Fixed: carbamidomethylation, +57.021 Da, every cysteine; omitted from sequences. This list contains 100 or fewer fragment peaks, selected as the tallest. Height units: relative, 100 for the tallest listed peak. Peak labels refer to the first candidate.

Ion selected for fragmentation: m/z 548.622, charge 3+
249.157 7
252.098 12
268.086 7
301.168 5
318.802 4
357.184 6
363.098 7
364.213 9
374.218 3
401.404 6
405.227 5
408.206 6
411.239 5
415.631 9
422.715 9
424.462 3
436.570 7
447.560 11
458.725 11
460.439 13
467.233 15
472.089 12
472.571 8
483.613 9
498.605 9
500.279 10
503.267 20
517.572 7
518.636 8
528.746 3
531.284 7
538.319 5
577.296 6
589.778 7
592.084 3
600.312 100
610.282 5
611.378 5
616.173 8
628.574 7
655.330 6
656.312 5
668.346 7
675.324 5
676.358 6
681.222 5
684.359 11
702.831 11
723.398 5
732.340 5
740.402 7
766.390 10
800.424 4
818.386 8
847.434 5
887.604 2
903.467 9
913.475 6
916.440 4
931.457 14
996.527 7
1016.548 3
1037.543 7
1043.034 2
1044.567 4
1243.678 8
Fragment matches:
ion	m/z
y3 +AQR	374.218
y4 +E	503.267
y5 +P	600.312
y7 +SL	800.424
y12++	684.359
b7++	422.715
b8 +S	931.457
b9 +L	1044.567
y3-NH3	357.184
a2	249.157
a8	903.467
Best candidate: LYERPGQSLPEAQR
Confidence: fair, 80%
Precursor neutral mass: 1642.844 Da

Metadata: Sampled organism(s): Caulobacter vibrioides NA1000. Protease: trypsin. Recorded on timsTOF Pro.